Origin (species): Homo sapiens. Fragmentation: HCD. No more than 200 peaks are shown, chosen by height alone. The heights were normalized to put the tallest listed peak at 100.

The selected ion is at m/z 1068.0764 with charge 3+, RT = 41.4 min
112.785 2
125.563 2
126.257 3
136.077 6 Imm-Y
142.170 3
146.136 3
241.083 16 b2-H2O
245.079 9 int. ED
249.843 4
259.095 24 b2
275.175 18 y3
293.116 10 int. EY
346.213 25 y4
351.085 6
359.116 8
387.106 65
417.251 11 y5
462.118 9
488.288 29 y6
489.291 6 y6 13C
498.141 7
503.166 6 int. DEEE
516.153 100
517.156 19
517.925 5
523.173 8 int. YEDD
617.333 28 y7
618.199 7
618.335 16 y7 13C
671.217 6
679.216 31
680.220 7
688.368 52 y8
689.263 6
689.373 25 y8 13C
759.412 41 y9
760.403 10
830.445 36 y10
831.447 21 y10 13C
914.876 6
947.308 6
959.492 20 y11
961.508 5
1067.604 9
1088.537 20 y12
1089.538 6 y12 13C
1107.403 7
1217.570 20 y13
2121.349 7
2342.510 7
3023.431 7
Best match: EEEEYEDDEEEGEDEEEEEAAAEAAAGAK (confidence 0.90)
Molecular formula: C127H184N30O67 | Precursor error: +5.0 ppm | Intensity explained: 56% | Bond coverage: 12 of 28 | Organism: Homo sapiens | Observed mass: 3201.207 Da | Stretches of unproven order: E3-E16, G27-K29